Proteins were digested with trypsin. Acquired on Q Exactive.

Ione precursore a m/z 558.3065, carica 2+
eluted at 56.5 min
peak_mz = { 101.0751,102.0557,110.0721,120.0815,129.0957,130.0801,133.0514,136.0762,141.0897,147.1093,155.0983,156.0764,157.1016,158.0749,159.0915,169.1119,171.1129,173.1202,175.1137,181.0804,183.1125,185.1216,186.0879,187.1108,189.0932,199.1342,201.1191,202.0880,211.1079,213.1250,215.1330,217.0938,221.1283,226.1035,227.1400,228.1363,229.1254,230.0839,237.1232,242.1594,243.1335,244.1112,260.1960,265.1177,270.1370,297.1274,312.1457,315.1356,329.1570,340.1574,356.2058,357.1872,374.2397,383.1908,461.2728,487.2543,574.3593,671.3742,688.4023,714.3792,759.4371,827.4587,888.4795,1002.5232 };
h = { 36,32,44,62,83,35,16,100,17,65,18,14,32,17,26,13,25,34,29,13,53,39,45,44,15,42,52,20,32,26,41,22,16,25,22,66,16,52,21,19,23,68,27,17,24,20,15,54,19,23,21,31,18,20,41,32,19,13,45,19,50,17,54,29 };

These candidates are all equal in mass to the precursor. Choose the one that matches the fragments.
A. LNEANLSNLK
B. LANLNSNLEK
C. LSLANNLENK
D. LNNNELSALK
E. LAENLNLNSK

Option A.

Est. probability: 99%
Peak assignments:
260.1960 y2
374.2397 y3
461.2728 y4
574.3593 y5
688.4023 y6
759.4371 y7
888.4795 y8
1002.5232 y9
228.1363 b2
671.3742 y6-NH3
211.1079 b2-NH3
102.0557 E immonium